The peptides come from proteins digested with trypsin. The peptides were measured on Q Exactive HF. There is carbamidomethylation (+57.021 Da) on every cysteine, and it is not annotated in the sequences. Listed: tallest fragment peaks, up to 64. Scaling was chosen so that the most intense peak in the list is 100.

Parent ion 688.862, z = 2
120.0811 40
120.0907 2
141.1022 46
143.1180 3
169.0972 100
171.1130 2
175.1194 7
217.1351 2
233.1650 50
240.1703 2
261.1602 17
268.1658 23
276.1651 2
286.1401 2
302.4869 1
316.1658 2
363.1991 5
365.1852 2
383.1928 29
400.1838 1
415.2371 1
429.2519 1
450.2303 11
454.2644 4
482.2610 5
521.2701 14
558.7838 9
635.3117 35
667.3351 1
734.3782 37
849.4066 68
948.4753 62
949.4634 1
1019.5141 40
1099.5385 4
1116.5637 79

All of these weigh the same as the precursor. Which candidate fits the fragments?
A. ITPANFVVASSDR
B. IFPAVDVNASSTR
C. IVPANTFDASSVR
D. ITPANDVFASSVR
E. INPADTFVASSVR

Candidate B. Matched ions (b and y): 1 for A, 14 for B, 1 for C, 1 for D and 1 for E.

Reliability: 99%
Explained peaks:
| m/z | ion |
|---|---|
| 120.0811 | immonium F |
| 141.1022 | int(PA-CO) |
| 143.1180 | int(AV-CO) |
| 169.0972 | int(PA) |
| 171.1130 | int(AV) |
| 175.1194 | y1 |
| 233.1650 | a2 |
| 261.1602 | b2 |
| 268.1658 | int(PAV) |
| 276.1651 | y2 |
| 286.1401 | int(AVD) |
| 316.1658 | int(FPA) |
| 363.1991 | y3 |
| 383.1928 | int(PAVD) |
| 400.1838 | int(DVNA) |
| 415.2371 | int(FPAV) |
| 429.2519 | b4 |
| 450.2303 | y4 |
| 482.2610 | int(PAVDV) |
| 521.2701 | y5 |
| 558.7838 | y11^2 |
| 635.3117 | y6 |
| 734.3782 | y7 |
| 849.4066 | y8 |
| 948.4753 | y9 |
| 1019.5141 | y10 |
| 1099.5385 | y11-NH3 |
| 1116.5637 | y11 |